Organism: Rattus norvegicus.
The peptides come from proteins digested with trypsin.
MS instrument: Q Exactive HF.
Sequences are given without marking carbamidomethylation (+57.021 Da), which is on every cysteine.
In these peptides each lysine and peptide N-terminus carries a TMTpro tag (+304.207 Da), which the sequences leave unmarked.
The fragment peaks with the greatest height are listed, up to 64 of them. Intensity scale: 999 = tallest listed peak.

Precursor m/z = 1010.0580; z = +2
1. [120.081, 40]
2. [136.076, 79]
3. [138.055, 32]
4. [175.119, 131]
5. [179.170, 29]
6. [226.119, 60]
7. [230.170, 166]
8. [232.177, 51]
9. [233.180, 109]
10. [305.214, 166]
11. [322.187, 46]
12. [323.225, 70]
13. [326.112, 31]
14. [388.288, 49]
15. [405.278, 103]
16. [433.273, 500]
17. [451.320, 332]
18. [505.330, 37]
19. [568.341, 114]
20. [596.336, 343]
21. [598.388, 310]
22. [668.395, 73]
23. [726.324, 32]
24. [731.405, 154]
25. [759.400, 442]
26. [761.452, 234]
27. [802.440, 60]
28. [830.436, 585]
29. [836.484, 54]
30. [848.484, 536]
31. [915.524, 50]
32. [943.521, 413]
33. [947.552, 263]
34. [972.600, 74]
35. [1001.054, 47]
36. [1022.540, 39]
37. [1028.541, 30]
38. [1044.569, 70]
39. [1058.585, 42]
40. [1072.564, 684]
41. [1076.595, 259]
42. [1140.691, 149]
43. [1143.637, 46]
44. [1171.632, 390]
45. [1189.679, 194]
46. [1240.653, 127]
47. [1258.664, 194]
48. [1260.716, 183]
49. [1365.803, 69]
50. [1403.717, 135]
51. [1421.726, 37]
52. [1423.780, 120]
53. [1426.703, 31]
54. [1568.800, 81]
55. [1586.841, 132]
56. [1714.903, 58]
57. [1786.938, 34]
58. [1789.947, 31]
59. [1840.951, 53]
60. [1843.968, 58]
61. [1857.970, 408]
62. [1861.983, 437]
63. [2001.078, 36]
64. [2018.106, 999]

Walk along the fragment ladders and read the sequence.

Precursor record: m/z 1010.0580 | charge 2+ | neutral mass 2018.101 Da.

From a start of water plus a proton (19.018), the y ions read from the C-terminal end:
y1 451.320: +432.302 = K(+304.21)
y2 598.388: +147.068 = F
y3 761.452: +163.064 = Y
y4 848.484: +87.032 = S
y5 947.552: +99.068 = V
y6 1076.595: +129.043 = E
y7 1189.679: +113.084 = L/I
y8 1260.716: +71.037 = A
y9 1423.780: +163.064 = Y
y10 1586.841: +163.061 = Y
Mass difference, last y ion to MH+: 432.27 = Q with the terminal +304.21

b ions, from the N-terminus, starting at a proton (1.007):
b1 433.273: +432.266 = Q with the terminal +304.21
b2 596.336: +163.063 = Y
b3 759.400: +163.064 = Y
b4 830.436: +71.036 = A
b5 943.521: +113.085 = L/I
b6 1072.564: +129.043 = E
b7 1171.632: +99.068 = V
b8 1258.664: +87.032 = S
b9 1421.726: +163.062 = Y
b10 1568.800: +147.074 = F
The last b ion falls 432.30 short of MH+ minus water, which corresponds to K(+304.21)

The matched peptide reads QYYALEVSYFK and has a calculated mass of 2018.101 Da. These steps cannot tell L from I.

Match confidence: near certain
Assignments: 120.081 (F immonium), 136.076 (Y immonium), 305.214 (intact tag), 405.278 (a1), 433.273 (b1), 451.320 (y1), 568.341 (a2), 596.336 (b2), 598.388 (y2), 731.405 (a3), 759.400 (b3), 761.452 (y3), 802.440 (a4), 830.436 (b4), 848.484 (y4), 915.524 (a5), 943.521 (b5), 947.552 (y5), 1001.054 (prec-H2O++), 1044.569 (a6), 1058.585 (y6-H2O), 1072.564 (b6), 1076.595 (y6), 1143.637 (a7), 1171.632 (b7), 1189.679 (y7), 1240.653 (b8-H2O), 1258.664 (b8), 1260.716 (y8), 1403.717 (b9-H2O), 1421.726 (b9), 1423.780 (y9), 1568.800 (b10), 1586.841 (y10)